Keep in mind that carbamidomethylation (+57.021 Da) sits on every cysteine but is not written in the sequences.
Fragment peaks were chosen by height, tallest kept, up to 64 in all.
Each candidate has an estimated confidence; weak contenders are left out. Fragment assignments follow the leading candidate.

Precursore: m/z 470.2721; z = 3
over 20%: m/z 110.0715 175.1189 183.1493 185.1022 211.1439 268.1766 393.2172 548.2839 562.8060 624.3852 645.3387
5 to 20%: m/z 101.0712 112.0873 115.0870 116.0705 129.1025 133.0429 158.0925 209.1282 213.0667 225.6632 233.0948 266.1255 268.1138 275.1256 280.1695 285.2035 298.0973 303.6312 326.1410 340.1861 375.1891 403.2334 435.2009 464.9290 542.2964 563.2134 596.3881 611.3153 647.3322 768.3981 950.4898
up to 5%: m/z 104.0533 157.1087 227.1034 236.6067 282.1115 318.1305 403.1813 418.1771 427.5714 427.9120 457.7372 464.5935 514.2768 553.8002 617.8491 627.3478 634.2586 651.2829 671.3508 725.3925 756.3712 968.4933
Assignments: 112.0873: imm R-NH3; 157.1087: y1-H2O+; 158.0925: y1-NH3+; 175.1189: y1+; 268.1766: b2-NH3+; 280.1695: y4++; 285.2035: b2+; 340.1861: internal-PIE; 393.2172: y6++; 403.2334: y3+; 427.5714: y10+++; 457.7372: y7++; 464.5935: p-NH3+++; 464.9290: p-NH3+++ 13C; 514.2768: y8++; 553.8002: y9-H2O++; 562.8060: y9++; 596.3881: a5+; 611.3153: internal-PERID; 617.8491: b10++; 624.3852: b5+; 671.3508: y5-NH3+; 768.3981: y6-NH3+
Possible sequences: {"KRPIEPERIDR": "99%"}
Chemical formula: C60H105N21O18; Monoisotopic mass: 1407.7946 Da; Error: -0.1 ppm; Share of listed intensity explained: 45%; Cleavages seen: 8 of 10; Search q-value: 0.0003; Precursor neutral mass: 1407.794 Da
Likely co-fragmented peptide: AGHHCAQPLMER, charge 3, m/z 469.55; its peaks: 266.1255: b3+; 403.1813: b4+; 435.2009: y3+; 548.2839: y4+; 563.2134: b5+; 645.3387: y5+

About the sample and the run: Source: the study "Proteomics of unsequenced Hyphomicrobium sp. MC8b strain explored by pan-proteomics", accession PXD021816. The sample analysed here came from Hyphomicrobium sp. MC8b. Recorded for this sample: strain: MC8b; material: cells; medium: mineral minimal medium; time: exponential phase; genome: PRJEB40967. Proteins were subjected to digestion with trypsin. Instrument used: Q Exactive HF.